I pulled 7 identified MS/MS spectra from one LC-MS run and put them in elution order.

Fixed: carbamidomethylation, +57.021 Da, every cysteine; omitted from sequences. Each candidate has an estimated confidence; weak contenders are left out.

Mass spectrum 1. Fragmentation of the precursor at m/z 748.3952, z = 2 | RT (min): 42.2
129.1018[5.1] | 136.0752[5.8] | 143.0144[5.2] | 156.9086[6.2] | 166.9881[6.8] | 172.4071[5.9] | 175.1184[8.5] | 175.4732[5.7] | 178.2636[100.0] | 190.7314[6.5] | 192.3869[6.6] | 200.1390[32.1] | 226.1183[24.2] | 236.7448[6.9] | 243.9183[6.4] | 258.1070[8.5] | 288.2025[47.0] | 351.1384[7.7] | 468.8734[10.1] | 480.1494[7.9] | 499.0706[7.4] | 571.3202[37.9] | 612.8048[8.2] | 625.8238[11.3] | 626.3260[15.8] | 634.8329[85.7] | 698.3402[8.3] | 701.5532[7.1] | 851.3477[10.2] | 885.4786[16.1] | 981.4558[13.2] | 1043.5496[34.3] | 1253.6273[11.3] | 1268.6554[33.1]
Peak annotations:
- y1, 175.1184
- y2, 288.2025
- y5, 571.3202
- y8, 885.4786
- y10, 1043.5496
- y12, 1268.6554
- y12^2, 634.8329
- b7, 698.3402
- y12-H2O^2, 625.8238
- y12-NH3^2, 626.3260
- a2, 200.1390
- int PQ, 226.1183
Suggested sequence: NLPQGTSQVPADLR 99%
Chemical formula: C63H106N20O22; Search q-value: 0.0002

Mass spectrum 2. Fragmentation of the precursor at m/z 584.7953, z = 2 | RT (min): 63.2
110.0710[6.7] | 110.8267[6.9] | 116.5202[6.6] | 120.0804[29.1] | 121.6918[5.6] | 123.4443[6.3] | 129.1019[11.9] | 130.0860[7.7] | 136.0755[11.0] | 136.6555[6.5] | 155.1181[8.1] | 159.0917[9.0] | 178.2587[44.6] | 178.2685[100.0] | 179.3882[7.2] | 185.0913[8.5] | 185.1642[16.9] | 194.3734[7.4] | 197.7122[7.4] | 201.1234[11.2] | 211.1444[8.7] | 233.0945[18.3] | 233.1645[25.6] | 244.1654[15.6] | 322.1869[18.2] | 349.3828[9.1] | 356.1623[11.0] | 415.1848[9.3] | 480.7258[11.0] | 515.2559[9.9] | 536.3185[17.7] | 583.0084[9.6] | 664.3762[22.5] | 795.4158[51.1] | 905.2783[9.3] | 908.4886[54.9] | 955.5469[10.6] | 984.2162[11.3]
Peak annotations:
- y4, 536.3185
- y5, 664.3762
- y6, 795.4158
- y7, 908.4886
- b3-H2O, 356.1623
- a2, 233.0945
- imm(F), 120.0804
Suggested sequence: EMIMQFITR 99%
Chemical formula: C51H85N13O14S2; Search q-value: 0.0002

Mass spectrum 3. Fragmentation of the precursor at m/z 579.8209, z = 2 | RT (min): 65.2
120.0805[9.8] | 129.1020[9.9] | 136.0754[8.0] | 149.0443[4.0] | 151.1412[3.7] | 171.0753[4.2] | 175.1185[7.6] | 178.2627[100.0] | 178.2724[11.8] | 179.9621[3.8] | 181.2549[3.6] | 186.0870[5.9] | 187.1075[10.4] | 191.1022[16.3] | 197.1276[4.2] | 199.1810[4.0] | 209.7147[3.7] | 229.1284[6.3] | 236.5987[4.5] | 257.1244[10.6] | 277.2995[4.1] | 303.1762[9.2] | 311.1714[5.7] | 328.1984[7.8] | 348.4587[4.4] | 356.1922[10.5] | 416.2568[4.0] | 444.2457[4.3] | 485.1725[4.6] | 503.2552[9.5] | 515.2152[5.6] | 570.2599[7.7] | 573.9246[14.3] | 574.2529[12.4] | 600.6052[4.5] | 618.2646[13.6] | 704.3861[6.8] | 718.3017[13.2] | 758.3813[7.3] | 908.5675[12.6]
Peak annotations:
- y2, 191.1022
- y7, 704.3861
- b3, 186.0870
- b4, 257.1244
- b5, 356.1922
- y5-H2O, 444.2457
- a4, 229.1284
- a5, 328.1984
Suggested sequence: GGAAVVLEGTLTA 90%
Chemical formula: C50H87N13O18; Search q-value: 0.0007

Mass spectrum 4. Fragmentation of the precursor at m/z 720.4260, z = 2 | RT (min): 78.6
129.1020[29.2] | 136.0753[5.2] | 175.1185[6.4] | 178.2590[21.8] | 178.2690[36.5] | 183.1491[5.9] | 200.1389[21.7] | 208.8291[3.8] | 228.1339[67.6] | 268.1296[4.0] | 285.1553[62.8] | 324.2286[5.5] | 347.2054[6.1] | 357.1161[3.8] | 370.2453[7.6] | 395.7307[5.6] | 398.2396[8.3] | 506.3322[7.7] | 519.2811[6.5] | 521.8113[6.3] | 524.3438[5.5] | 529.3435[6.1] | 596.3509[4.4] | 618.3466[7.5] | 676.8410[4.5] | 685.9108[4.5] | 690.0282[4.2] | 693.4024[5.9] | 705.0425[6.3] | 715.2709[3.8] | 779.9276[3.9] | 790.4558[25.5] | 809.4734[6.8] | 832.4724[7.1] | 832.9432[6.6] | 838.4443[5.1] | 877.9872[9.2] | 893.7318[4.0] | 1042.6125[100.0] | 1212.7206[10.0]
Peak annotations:
- y5, 519.2811
- y6, 618.3466
- y8, 832.4724
- y10, 1042.6125
- y10^2, 521.8113
- y12, 1212.7206
- b2, 228.1339
- b3, 285.1553
- b4, 398.2396
- y1-H2O, 129.1020
- b3-NH3, 268.1296
- a2, 200.1389
- a4, 370.2453
- int IPI, 324.2286
- int PIITV, 524.3438
Suggested sequence: NLGIPIITVLGDSK 90%
Chemical formula: C65H114N16O20; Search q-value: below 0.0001

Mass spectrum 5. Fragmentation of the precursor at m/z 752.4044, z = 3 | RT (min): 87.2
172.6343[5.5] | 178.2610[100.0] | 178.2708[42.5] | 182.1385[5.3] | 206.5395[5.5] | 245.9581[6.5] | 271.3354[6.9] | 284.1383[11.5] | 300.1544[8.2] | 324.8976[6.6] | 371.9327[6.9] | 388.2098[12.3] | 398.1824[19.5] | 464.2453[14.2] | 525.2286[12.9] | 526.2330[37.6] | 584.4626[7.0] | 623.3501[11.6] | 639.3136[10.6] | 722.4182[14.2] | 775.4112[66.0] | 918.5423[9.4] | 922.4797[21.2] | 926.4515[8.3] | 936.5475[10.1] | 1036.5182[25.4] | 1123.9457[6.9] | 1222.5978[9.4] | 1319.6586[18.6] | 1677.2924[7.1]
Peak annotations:
- y7, 775.4112
- y7^2, 388.2098
- y8, 922.4797
- y9, 1036.5182
- y10, 1222.5978
- y11, 1319.6586
- b7, 623.3501
- b8, 722.4182
- b10, 936.5475
- b5-NH3, 464.2453
- b10-H2O, 918.5423
- int PW, 284.1383
- int PWN, 398.1824
Suggested sequence: QPVGVAAVITPWNFPSAMITR 90%
Chemical formula: C104H163N27O27S; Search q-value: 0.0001

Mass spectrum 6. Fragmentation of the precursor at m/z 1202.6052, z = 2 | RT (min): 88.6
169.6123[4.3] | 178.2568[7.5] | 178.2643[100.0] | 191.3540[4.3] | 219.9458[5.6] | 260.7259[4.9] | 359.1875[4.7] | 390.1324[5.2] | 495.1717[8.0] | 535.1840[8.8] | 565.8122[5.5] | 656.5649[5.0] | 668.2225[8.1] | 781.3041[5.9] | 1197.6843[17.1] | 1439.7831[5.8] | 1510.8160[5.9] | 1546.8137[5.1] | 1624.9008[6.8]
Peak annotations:
- y12, 1197.6843
- y14, 1439.7831
- y15, 1510.8160
- b3, 390.1324
- b5, 668.2225
- b6, 781.3041
- b4-H2O, 535.1840
- int ESYD, 495.1717
Suggested sequence: [Acetyl]-MESYDIIANQPVVIDNGSGVIK 90%
Chemical formula: C105H170N26O36S; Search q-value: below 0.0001

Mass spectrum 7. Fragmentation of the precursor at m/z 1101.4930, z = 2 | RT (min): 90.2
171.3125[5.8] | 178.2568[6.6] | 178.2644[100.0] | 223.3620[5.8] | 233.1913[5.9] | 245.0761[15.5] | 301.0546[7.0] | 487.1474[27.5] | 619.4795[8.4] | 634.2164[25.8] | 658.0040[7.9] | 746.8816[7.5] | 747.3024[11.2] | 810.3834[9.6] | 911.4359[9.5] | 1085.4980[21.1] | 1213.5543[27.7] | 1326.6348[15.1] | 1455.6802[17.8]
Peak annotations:
- y6, 810.3834
- y7, 911.4359
- y9, 1085.4980
- y10, 1213.5543
- y11, 1326.6348
- y12, 1455.6802
- b4, 487.1474
- b5, 634.2164
- b6, 747.3024
- int DE, 245.0761
Suggested sequence: [Gln->pyro-Glu]-QMDEFIEIQSSTGTWYQR 90%
Chemical formula: C97H140N24O33S; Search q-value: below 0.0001

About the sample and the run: Putamen and entorhinal cortex patches lysed in RIPA; 5 µg protein short SDS-PAGE, in-gel trypsin digestion, peptide extraction; label-free LC-MS/MS on Orbitrap Fusion Lumos. enzyme=trypsin. The fragmentation method was HCD, and the measurements were made on Orbitrap Fusion Lumos.